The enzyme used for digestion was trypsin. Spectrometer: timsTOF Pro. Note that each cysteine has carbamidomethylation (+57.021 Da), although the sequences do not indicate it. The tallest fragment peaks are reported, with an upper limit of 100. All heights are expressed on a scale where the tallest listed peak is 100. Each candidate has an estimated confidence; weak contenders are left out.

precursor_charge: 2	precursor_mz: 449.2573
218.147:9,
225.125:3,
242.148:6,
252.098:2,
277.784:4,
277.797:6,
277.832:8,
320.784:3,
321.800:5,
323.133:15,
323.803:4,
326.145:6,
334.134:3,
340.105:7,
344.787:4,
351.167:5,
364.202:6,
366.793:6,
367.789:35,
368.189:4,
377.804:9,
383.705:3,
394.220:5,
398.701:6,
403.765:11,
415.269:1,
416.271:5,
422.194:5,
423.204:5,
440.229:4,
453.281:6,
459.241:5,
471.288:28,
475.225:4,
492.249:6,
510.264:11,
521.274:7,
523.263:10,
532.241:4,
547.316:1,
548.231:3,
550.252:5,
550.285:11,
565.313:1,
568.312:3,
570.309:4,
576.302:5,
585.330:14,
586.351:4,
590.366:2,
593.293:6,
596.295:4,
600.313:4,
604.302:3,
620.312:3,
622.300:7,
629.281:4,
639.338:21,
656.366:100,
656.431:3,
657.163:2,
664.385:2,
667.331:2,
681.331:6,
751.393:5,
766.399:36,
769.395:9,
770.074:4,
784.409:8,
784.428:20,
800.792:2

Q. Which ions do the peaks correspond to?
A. 218.15: y2, 471.29: y5, 585.33: y6, 656.37: y7, 784.43: y8, 242.15: b2, 639.34: y7-NH3, 368.19: internal NGPV

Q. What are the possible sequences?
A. LQANGPVAK - near certain

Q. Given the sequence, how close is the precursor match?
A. Since the calculated m/z is 449.2613, the error works out to -8.8 ppm.

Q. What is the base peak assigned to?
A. m/z 656.366, ion y7, the last 7 residues (ANGPVAK), charge 1+.